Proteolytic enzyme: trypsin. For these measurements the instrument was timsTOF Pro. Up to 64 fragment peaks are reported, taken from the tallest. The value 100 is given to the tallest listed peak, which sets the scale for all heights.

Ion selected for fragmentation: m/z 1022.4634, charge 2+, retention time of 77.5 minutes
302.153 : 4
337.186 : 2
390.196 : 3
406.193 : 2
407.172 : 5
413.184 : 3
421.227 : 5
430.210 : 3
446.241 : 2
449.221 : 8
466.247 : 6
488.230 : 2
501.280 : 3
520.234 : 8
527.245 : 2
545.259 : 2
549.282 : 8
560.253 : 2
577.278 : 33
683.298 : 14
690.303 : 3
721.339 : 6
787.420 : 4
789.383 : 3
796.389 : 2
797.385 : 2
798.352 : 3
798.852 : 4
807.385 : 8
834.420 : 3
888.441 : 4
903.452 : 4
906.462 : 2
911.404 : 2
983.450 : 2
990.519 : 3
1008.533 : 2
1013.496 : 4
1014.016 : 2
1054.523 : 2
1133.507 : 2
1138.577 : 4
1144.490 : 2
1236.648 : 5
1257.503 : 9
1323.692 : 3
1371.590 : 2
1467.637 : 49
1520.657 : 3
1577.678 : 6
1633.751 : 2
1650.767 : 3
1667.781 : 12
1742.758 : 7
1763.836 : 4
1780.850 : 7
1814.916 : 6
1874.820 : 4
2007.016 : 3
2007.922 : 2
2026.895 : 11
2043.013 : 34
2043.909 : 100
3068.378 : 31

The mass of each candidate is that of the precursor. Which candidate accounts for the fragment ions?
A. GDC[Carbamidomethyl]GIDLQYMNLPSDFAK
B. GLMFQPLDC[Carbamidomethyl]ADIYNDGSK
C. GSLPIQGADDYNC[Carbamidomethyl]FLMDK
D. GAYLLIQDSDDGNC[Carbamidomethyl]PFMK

Select B (GLMFQPLDC[Carbamidomethyl]ADIYNDGSK).

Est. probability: 0.99
Interpreted peaks: 302.153 is b3, 406.193 is y4, 407.172 is internal-MFQ, 421.227 is a4, 449.221 is b4, 520.234 is y5, 549.282 is a5, 560.253 is b5-NH3, 577.278 is b5, 683.298 is y6, 787.420 is b7, 796.389 is y7, 798.352 is y14^2+, 798.852 is y14^2+ 13C, 911.404 is y8, 1133.507 is b10, 1257.503 is y11, 1467.637 is y13, 1577.678 is y14-H2O, 1742.758 is y15, 2043.909 is precursor
Likely also present: EVTGTGYVVFGVITTENEK (2+, m/z 1022.01): 390.196 is y3, 545.259 is b6, 721.339 is y6, 807.385 is b8, 834.420 is y7, 1236.648 is y11, 1814.916 is y17